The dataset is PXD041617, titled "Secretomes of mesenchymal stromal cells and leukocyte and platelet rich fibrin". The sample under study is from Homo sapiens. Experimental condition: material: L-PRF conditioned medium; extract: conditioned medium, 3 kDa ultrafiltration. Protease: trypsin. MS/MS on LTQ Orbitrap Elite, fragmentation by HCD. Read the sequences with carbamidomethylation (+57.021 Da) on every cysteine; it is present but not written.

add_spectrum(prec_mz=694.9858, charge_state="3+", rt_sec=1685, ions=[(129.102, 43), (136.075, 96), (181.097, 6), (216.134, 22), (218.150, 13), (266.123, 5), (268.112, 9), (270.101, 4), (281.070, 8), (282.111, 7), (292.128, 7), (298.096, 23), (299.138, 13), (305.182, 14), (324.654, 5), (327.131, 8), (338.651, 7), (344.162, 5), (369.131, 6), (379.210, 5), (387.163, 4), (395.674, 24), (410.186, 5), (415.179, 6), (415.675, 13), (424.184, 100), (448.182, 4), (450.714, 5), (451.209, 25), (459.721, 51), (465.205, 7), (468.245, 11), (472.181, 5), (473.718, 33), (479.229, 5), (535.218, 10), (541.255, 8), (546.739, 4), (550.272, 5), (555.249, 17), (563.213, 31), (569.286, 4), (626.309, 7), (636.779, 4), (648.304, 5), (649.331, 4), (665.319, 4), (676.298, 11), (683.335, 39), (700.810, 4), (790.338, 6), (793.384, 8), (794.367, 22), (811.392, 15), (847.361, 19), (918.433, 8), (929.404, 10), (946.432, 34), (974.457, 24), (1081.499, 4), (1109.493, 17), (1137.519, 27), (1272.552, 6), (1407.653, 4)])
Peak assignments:
218.150 → y_2+
305.182 → y_3+
468.245 → y_4+
626.309 → y_6+
683.335 → y_7+
811.392 → y_8+
974.457 → y_9+
1137.519 → y_10+
1407.653 → y_13+
298.096 → b_2+
369.131 → b_3+
563.213 → b_5+
282.111 → b_5++
676.298 → b_6+
338.651 → b_6++
790.338 → b_7+
395.674 → b_7++
847.361 → b_8+
424.184 → b_8++
946.432 → b_9+
473.718 → b_9++
1109.493 → b_10+
555.249 → b_10++
1272.552 → b_11+
636.779 → b_11++
700.810 → b_12++
665.319 → y_7-H2O+
793.384 → y_8-H2O+
794.367 → y_8-NH3+
387.163 → b_7-NH3++
415.179 → b_8-H2O++
415.675 → b_8-NH3++
929.404 → b_9-NH3+
465.205 → b_9-NH3++
546.739 → b_10-NH3++
270.101 → a_2+
535.218 → a_5+
648.304 → a_6+
918.433 → a_9+
1081.499 → a_10+
216.134 → int. SK
266.123 → int. HAG
292.128 → int. YQ
299.138 → int. YY-CO
327.131 → int. YY
379.210 → int. AGHL
136.075 → imm. Y
Assignment: CHAGHLNGVYYQGGTYSKA (confidence 99%)
Theoretical neutral mass: 2081.9378 Da; Mass error: -1.0 ppm; Bonds covered: 14 of 18; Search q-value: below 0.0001; Species: Homo sapiens; Neutral mass: 2081.936 Da; Termini: one end was not made by the enzyme